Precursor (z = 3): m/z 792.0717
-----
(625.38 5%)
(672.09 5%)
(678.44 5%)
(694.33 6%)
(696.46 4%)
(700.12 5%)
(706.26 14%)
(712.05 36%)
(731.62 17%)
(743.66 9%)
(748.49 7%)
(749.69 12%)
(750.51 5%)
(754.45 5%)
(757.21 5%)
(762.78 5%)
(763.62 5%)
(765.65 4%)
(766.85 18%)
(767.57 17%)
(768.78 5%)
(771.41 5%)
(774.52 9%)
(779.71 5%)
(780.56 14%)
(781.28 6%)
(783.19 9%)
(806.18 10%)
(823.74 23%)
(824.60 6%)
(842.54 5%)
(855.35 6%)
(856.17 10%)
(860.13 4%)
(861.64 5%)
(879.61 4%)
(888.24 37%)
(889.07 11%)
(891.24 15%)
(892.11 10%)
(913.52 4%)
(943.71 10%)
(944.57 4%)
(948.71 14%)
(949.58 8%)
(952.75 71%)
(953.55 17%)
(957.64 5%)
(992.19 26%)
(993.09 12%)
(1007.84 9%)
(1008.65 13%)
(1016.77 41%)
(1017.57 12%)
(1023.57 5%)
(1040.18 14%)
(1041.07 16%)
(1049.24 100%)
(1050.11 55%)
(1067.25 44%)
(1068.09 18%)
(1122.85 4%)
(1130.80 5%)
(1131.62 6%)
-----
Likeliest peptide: AGITQEELANEVYFIAGHGNLK (90%)
Modified residues: none
Formula: C106H164N28O34
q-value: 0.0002
Neutral mass: 2373.193 Da
Order taken from the database: A1-G2, N10-I15, G17-K22
Ions assigned:
  625.38 y6
  696.46 y7
  731.62 y13++
  766.85 y14++
  823.74 y15++
  888.24 y16++
  952.75 y17++
  1016.77 y18++
  1067.25 y19++
  712.05 y19+++
  749.69 y20+++
  842.54 b8
  913.52 b9
  774.52 b14-H2O++
  992.19 b19-H2O++
  1049.24 b20-H2O++

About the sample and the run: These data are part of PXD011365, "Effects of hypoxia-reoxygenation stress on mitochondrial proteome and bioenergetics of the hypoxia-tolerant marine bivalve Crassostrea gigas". Organism(s): Magallana gigas. Recorded for this sample: material: gill mitochondria; extract: phosphoprotein-enriched mitochondrial proteins. Proteins were proteolysed with trypsin. MS2 resolution: low (0.5 m/z tolerance).